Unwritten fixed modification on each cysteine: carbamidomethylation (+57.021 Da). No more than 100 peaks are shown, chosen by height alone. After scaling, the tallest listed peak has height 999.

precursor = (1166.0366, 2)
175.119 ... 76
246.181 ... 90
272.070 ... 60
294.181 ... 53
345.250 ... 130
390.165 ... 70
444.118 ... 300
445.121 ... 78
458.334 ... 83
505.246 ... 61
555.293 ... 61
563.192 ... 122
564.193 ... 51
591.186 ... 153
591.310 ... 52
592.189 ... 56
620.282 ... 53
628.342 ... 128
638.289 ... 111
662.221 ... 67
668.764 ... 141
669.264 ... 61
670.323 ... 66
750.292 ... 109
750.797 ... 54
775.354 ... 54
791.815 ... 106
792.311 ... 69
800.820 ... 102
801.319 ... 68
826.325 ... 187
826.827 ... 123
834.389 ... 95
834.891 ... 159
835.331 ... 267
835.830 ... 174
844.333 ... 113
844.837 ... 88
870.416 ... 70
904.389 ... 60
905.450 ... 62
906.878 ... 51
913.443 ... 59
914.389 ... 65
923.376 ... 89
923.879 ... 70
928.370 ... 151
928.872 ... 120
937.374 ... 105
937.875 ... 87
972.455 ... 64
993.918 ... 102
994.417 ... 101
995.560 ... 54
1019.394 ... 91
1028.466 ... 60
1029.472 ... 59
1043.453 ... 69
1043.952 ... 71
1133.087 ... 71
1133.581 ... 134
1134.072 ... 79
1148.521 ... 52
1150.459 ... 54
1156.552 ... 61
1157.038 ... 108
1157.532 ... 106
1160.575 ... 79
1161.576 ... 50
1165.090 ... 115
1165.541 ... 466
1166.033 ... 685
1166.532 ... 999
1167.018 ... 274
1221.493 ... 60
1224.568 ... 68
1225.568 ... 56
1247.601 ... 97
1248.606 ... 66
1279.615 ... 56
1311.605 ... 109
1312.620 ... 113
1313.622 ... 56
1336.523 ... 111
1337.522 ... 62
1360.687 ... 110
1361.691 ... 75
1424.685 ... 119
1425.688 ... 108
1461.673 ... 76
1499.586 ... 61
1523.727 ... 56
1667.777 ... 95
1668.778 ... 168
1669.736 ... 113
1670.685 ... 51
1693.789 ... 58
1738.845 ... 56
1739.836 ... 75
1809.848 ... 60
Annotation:
246.18	y_2
345.25	y_3
458.33	y_4
995.56	y_8
591.31	y_10++
1693.79	y_14
638.29	b_7
775.35	b_8
904.39	b_9
1150.46	b_11
1221.49	b_12
1336.52	b_13
668.76	b_13++
1499.59	b_14
750.29	b_14++
800.82	b_15++
844.33	b_16++
937.37	b_17++
993.92	b_18++
1043.45	b_19++
505.25	b_6-H2O
620.28	b_7-H2O
791.82	b_15-H2O++
835.33	b_16-H2O++
928.37	b_17-H2O++
1157.04	precursor-H2O++
1166.03	precursor++
669.26	b_13++ 13C
750.80	b_14++ 13C
792.31	b_15-H2O++ 13C
801.32	b_15++ 13C
835.83	b_16-H2O++ 13C
844.84	b_16++ 13C
928.87	b_17-H2O++ 13C
937.88	b_17++ 13C
994.42	b_18++ 13C
1043.95	b_19++ 13C
1157.53	precursor-H2O++ 13C
1166.53	precursor++ 13C
1337.52	b_13 13C
Best hit: GVAASHDHEDMADYTSWIVVK (0.99)
Molecular formula: C102H151N27O34S
Error: -2.2 ppm
Share of listed intensity explained: 47%
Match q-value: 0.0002
Order not shown by the fragments: G1-D7, D10-M11, V20-K21
Another precursor seems to contribute: KDLYANTVLSGGSTM(ox)FPGIADR (2+), giving y_1 175.12, y_6 628.34, y_12 1224.57, y_13 1311.61, y_14 1424.69, y_17 1738.85

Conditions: Sample: Pocillopora acuta. Sample conditions: material: whole larvae (pool of 10); time: stage 4 settler. Digestion of the proteins employed trypsin. The instrument in this experiment was Q Exactive HF; ions were fragmented by HCD.